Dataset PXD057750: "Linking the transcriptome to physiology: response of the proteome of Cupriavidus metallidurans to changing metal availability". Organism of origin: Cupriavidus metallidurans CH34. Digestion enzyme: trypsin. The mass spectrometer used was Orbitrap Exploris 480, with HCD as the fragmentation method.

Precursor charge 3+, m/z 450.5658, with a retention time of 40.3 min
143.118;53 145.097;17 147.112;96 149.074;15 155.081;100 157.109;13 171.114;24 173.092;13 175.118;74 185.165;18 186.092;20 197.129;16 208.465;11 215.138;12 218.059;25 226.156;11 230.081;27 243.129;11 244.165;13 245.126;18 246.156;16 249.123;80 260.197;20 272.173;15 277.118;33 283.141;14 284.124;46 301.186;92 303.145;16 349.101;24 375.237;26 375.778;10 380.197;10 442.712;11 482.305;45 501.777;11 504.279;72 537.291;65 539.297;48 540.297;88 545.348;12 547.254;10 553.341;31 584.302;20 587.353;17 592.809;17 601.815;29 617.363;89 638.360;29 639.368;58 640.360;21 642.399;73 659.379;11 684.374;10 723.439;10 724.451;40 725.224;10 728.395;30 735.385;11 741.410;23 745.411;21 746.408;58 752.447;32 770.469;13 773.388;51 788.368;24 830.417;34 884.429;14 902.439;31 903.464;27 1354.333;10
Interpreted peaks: 147.112 = y1+, 244.165 = y2+, 301.186 = y3+, 584.302 = y6+, 903.464 = y8+, 501.777 = y9++, 537.291 = y10++, 601.815 = y11++, 277.118 = b2+, 226.156 = y2-H2O+, 592.809 = y11-H2O++, 249.123 = a2+, 284.124 = internal PAD
First choice: FEAVYRPADGPK (prob. 0.99)
Mods: none
Elemental formula: C62H92N16O18
Calculated mass: 1348.6776 Da
Mass error: -1.5 ppm
Share of listed intensity explained: 25%
Cleavages seen: 8 of 11
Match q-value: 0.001
Measured neutral mass: 1348.676 Da
Order not shown by the fragments: Y5-R6, P7-D9